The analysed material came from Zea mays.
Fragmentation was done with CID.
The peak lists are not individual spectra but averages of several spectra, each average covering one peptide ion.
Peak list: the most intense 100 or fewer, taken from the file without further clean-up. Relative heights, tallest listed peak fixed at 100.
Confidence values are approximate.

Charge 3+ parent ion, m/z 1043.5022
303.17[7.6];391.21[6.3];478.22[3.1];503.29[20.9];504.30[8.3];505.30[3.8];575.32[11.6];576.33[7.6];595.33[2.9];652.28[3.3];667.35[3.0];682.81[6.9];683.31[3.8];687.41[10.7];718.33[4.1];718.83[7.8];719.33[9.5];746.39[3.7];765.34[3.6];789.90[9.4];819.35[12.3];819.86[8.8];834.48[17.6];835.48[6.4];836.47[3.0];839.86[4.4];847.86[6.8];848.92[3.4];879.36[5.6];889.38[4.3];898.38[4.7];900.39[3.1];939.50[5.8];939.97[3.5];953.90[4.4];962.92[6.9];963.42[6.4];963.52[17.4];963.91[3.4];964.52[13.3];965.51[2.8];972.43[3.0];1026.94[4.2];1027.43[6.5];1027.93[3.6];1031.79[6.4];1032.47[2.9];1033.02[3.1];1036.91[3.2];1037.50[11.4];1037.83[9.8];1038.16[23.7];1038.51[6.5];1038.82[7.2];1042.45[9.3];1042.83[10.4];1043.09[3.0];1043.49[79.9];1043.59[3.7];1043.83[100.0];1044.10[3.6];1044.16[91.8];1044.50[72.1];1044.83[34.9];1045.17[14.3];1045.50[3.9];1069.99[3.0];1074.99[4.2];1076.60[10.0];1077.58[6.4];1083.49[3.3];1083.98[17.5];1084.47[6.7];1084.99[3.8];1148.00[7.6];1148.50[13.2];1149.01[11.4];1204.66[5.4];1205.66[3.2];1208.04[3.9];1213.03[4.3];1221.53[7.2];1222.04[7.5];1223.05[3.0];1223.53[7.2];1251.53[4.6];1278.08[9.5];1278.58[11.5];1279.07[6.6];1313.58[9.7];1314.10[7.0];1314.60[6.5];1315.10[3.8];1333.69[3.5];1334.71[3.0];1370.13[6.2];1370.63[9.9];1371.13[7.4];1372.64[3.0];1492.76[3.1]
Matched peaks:
* 303.17 = y2 +QR
* 503.29 = y4 +LS
* 687.41 = y6 +IA
* 834.48 = y7 +F
* 963.52 = y8 +E
* 1076.60 = y9 +L
* 1204.66 = y10 +Q
* 1333.69 = y11 +E
* 667.35 = y11²⁺
* 746.39 = y13²⁺ +GT
* 789.90 = y14²⁺ +S
* 879.36 = b8
* 1251.53 = b12
* 682.81 = b13²⁺ +L
* 718.33 = b14²⁺ +A
* 819.35 = b16²⁺ +DS
* 847.86 = b17²⁺ +G
* 898.38 = b18²⁺ +T
* 962.92 = b19²⁺ +E
* 1026.94 = b20²⁺ +Q
* 1083.49 = b21²⁺ +L
* 1148.00 = b22²⁺ +E
* 1221.53 = b23²⁺ +F
* 1278.08 = b24²⁺ +I
* 1313.58 = b25²⁺ +A
* 1370.13 = b26²⁺ +L
* 889.38 = b18-H2O²⁺
* 953.90 = b19-H2O²⁺
* 1074.99 = b21-NH3²⁺
* 1213.03 = b23-NH3²⁺
* 1223.53 = a12
* 1037.50 = precursor-H2O³⁺
* 1043.49 = precursor³⁺
* 504.30 = y4 iso1
* 505.30 = y4 iso2
* 683.31 = b13²⁺ iso1
* 819.86 = b16²⁺ iso1
* 835.48 = y7 iso1
* 836.47 = y7 iso2
* 963.42 = b19²⁺ iso1
* 963.91 = b19²⁺ iso2
* 964.52 = y8 iso1
* 1027.43 = b20²⁺ iso1
* 1027.93 = b20²⁺ iso2
* 1037.83 = precursor-H2O³⁺ iso1
* 1038.16 = precursor-H2O³⁺ iso2
* 1038.51 = precursor-H2O³⁺ iso3
* 1043.83 = precursor³⁺ iso1
* 1044.16 = precursor³⁺ iso2
* 1044.50 = precursor³⁺ iso3
* 1148.50 = b22²⁺ iso1
* 1149.01 = b22²⁺ iso2
* 1205.66 = y10 iso1
* 1222.04 = b23²⁺ iso1
* 1278.58 = b24²⁺ iso1
* 1279.07 = b24²⁺ iso2
* 1314.10 = b25²⁺ iso1
* 1314.60 = b25²⁺ iso2
* 1315.10 = b25²⁺ iso3
* 1334.71 = y11 iso1
* 1370.63 = b26²⁺ iso1
* 1371.13 = b26²⁺ iso2
Interpretation: AHNPGWTN(+0.98)GDSILADSGTEQLEFIALSQR
ID confidence: 90%
Competing matches: AHN(+0.98)PGWTNGDSILADSGTEQLEFIALSQR 10%
These differ only in where the modification sits.
Mods: deamidation on N8 | Monoisotopic mass: 3127.4847 Da | Explained intensity: 77% | Bonds covered: 17 of 28 | Residues the ladder does not order: A1-N8, G9-I12, Q28-R29